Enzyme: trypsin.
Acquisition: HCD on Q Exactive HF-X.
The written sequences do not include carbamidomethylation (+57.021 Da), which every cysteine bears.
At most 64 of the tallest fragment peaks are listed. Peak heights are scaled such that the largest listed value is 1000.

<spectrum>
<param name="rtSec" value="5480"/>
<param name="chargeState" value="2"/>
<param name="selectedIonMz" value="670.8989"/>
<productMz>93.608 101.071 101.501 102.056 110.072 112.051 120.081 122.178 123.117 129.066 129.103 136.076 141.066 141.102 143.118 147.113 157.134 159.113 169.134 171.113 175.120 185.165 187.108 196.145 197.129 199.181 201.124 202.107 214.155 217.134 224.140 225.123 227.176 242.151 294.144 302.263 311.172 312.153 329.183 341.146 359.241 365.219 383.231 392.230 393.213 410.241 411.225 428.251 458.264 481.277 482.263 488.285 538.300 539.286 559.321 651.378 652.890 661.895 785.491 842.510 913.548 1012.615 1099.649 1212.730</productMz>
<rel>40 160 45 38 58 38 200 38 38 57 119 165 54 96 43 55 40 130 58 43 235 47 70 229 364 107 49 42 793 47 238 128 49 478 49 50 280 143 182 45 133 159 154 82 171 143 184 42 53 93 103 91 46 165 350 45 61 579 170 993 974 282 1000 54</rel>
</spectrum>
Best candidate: QLSVAGLIAEAIR, 99%
Modifications: none | Molecular formula: C59H105N17O18 | Precursor mass error: +0.7 ppm | Matched intensity: 77% | Cleavages seen: 10 of 12 | Order not fixed by the main ion series: A11-I12
Interpreted peaks:
  175.120 y1
  359.241 y3
  488.285 y4
  559.321 y5
  785.491 y7
  842.510 y8
  913.548 y9
  1012.615 y10
  1099.649 y11
  1212.730 y12
  242.151 b2
  329.183 b3
  428.251 b4
  224.140 b2-H2O
  225.123 b2-NH3
  311.172 b3-H2O
  312.153 b3-NH3
  410.241 b4-H2O
  411.225 b4-NH3
  481.277 b5-H2O
  482.263 b5-NH3
  538.300 b6-H2O
  539.286 b6-NH3
  651.378 b7-H2O
  101.071 a1
  214.155 a2
  661.895 precursor-H2O++
  129.066 int(AG)
  143.118 int(VA-CO)
  159.113 int(SV-CO)
  171.113 int(VA)
  187.108 int(SV)
  199.181 int(LI-CO)
  201.124 int(LS)
  227.176 int(LI)
  102.056 imm. E